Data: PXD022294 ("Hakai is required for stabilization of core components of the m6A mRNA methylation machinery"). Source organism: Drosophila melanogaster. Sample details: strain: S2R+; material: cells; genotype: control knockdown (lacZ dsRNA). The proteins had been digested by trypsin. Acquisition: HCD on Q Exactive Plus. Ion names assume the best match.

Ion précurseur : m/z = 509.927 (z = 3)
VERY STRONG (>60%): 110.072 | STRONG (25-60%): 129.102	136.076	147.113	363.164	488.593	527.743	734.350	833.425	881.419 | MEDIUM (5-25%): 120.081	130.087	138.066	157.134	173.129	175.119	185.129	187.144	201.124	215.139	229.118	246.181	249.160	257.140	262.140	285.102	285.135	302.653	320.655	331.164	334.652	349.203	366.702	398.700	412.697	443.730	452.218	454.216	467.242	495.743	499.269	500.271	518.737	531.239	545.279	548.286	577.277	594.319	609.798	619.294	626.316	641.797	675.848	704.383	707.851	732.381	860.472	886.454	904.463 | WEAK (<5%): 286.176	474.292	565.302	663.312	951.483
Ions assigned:
* 110.072 = imm. H
* 120.081 = imm. F
* 129.102 = y1-H2O+
* 130.087 = y1-NH3+
* 147.113 = y1+
* 246.181 = y2+
* 285.102 = b2+
* 334.652 = b5++
* 363.164 = b6++
* 412.697 = b7++
* 454.216 = b8-H2O++
* 467.242 = b4-CH4SO+
* 474.292 = y4+
* 488.593 = parent-CH4SO+++
* 499.269 = y9++
* 518.737 = b9-H2O++
* 527.743 = b9++
* 531.239 = b4+
* 577.277 = b10++
* 641.797 = b11++
* 704.383 = y6+
* 860.472 = y8+
ID: HM[Oxidation]FVHGVTEVEVK [99%]
Molecular formula: C68H106N18O20S | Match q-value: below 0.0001 | Observed mass: 1526.759 Da | Stretches of unproven order: H1-M2, F3-V4, T8-E9